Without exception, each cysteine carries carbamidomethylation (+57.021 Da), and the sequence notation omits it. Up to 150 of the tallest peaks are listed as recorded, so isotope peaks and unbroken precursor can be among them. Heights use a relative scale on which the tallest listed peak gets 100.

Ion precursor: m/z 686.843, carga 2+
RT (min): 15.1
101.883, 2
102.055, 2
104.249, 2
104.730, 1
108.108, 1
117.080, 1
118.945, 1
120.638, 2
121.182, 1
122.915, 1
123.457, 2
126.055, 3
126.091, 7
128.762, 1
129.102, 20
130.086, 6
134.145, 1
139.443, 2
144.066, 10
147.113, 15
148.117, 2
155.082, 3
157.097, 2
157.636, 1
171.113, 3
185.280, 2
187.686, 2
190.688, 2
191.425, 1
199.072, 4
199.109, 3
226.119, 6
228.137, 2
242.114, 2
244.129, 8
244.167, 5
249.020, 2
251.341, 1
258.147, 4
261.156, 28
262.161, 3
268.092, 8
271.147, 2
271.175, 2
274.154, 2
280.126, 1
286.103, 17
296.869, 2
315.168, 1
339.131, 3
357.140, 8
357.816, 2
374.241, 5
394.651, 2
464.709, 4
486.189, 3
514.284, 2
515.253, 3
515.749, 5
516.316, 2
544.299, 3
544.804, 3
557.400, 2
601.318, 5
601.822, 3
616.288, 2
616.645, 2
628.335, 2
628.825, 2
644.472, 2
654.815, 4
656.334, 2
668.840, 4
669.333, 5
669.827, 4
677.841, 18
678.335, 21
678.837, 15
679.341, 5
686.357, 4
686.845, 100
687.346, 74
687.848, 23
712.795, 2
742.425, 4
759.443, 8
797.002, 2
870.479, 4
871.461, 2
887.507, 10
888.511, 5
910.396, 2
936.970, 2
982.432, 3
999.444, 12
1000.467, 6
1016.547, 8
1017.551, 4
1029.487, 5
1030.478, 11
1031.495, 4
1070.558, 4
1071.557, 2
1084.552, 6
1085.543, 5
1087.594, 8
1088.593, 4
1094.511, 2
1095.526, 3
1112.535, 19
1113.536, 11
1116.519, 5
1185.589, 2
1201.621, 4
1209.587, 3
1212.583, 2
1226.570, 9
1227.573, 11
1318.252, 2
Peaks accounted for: 147.113 y1+ +K | 261.156 y2+ +N | 374.241 y3+ +I | 516.316 y5+ +AA | 759.443 y7+ +SR | 887.507 y8+ +Q | 1016.547 y9+ +E | 1087.594 y10+ +A | 544.299 y10++ | 1201.621 y11+ +N | 601.318 y11++ | 286.103 b2+ +(+42.01)-EN | 357.140 b3+ +A | 486.189 b4+ +E | 464.709 b8++ | 999.444 b9+ +A | 1112.535 b10+ +I | 1226.570 b11+ +N | 129.102 y1-H2O+ | 130.086 y1-NH3+ | 244.129 y2-NH3+ | 742.425 y7-NH3+ | 870.479 y8-NH3+ | 1070.558 y10-NH3+ | 268.092 b2-H2O+ | 339.131 b3-H2O+ | 910.396 b8-H2O+ | 982.432 b9-NH3+ | 1094.511 b10-H2O+ | 1095.526 b10-NH3+ | 144.066 a1+ | 677.841 precursor-H2O++ | 678.335 precursor-NH3++ | 686.845 precursor++ | 228.137 internal-IN | 102.055 imm E | 148.117 y1+ isotope | 262.161 y2+ isotope | 544.804 y10++ isotope | 601.822 y11++ isotope | 678.837 precursor-NH3++ isotope | 679.341 precursor-NH3++ 2nd isotope | 687.346 precursor++ isotope | 687.848 precursor++ 2nd isotope | 888.511 y8+ isotope | 1017.551 y9+ isotope | 1071.557 y10-NH3+ isotope | 1088.593 y10+ isotope | 1113.536 b10+ isotope | 1227.573 b11+ isotope
Ranking:
  (+42.01)-ENAEQSRAAINK (almost certain)
Molecular formula: C55H93N19O22 | Calculated mass: 1371.6743 Da | Source protein: Antithrombin-III (SERPINC1, P01008) | Protein positions: 209-220 | Precursor neutral mass: 1371.671 Da | Order not fixed by the main ion series: S6-R7

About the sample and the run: Organism(s): Homo sapiens. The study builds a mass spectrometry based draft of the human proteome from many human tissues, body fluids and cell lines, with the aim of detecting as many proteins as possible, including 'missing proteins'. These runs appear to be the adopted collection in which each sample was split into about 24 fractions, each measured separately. Digestion of the proteins employed trypsin. Method used for fragmentation: HCD.